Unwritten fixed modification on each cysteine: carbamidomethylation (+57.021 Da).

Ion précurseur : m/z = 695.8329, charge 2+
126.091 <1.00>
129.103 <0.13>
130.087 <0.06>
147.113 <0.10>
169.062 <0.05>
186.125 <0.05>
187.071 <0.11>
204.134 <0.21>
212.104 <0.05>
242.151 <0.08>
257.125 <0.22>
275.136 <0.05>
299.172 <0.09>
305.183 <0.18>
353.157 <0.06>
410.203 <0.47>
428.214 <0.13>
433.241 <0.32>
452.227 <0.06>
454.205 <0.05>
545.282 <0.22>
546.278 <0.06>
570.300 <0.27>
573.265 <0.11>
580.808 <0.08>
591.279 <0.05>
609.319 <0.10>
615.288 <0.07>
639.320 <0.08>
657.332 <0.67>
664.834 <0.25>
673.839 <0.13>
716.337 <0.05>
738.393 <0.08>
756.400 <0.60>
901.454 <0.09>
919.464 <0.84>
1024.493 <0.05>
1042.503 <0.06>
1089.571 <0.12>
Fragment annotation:
| m/z | ion |
|---|---|
| 147.113 | y1+ |
| 204.134 | y2+ |
| 305.183 | y3+ |
| 433.241 | y5+ |
| 570.300 | y6+ |
| 657.332 | y7+ |
| 756.400 | y8+ |
| 919.464 | y9+ |
| 187.071 | b2+ |
| 129.103 | y1-H2O+ |
| 130.087 | y1-NH3+ |
| 186.125 | y2-H2O+ |
| 639.320 | y7-H2O+ |
| 738.393 | y8-H2O+ |
| 901.454 | y9-H2O+ |
| 169.062 | b2-H2O+ |
| 353.157 | int SHGA |
Candidates: {"EGAK[Malonyl]YVSHGATGK": "secure, 99%"}
Mods: malonylation on K4; Monoisotopic mass: 1389.6525 Da; Precursor error: -0.9 ppm; Explained intensity: 52%; Backbone bonds with an ion: 9 of 12; Protein: Argininosuccinate synthase (Ass1, P16460); Protein positions: 109-121; Precursor neutral mass: 1389.651 Da; Order not fixed by the main ion series: E1-G2, A3-K4, G9-A10

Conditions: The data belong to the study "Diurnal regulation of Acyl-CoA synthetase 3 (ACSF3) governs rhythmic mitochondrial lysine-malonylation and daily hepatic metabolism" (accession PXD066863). The sample was obtained from Mus musculus. Sample details: material: liver; genotype: Acsf3 knockdown (sh-Acsf3); time: 21 hour; extract: anti-malonyl-lysine antibody enrichment; spike-in: heavy SILAC liver reference mix. Peptides were generated by digestion with trypsin. Fragmentation by HCD; spectra measured on Orbitrap Exploris 480.